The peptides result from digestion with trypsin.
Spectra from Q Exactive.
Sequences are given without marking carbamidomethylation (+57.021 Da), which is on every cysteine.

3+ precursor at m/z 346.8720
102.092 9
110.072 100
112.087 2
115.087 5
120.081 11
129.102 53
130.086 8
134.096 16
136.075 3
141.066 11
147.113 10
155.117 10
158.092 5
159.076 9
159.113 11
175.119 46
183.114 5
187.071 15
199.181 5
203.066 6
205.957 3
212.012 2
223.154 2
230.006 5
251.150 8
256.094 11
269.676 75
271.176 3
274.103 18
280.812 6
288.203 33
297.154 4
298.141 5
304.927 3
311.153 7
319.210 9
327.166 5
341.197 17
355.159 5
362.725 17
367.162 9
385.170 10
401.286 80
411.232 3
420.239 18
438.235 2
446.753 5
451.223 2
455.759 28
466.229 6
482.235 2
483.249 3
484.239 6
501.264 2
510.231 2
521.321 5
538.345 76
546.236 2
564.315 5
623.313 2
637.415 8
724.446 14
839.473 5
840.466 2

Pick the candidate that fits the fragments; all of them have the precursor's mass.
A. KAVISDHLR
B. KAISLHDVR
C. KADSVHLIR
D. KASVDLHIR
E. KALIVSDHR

Candidate C. How many b and y ions does each candidate match? 5 for A, 4 for B, 13 for C, 8 for D and 4 for E.

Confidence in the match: 99%
Explained peaks: 110.07 [imm. H]; 112.09 [imm. R-NH3]; 158.09 [y(1)-NH3]; 159.08 [AD-CO internal]; 175.12 [y(1)]; 183.11 [b(2)-NH3]; 187.07 [AD internal]; 203.07 [DS internal]; 223.15 [HL-CO internal]; 251.15 [HL internal]; 256.09 [ADS-H2O internal]; 269.68 [y(4)^2]; 271.18 [y(2)-NH3]; 274.10 [ADS internal]; 288.20 [y(2)]; 297.15 [b(3)-H2O]; 298.14 [b(3)-NH3]; 311.15 [b(6)-NH3^2]; 319.21 [y(5)^2]; 341.20 [parent-NH3^3]; 362.73 [y(6)^2]; 385.17 [b(4)-NH3]; 401.29 [y(3)]; 411.23 [y(7)-H2O^2]; 420.24 [y(7)^2]; 446.75 [y(8)-H2O^2]; 455.76 [y(8)^2]; 484.24 [b(5)-NH3]; 501.26 [b(5)]; 521.32 [y(4)-NH3]; 538.35 [y(4)]; 637.42 [y(5)]; 724.45 [y(6)]; 839.47 [y(7)]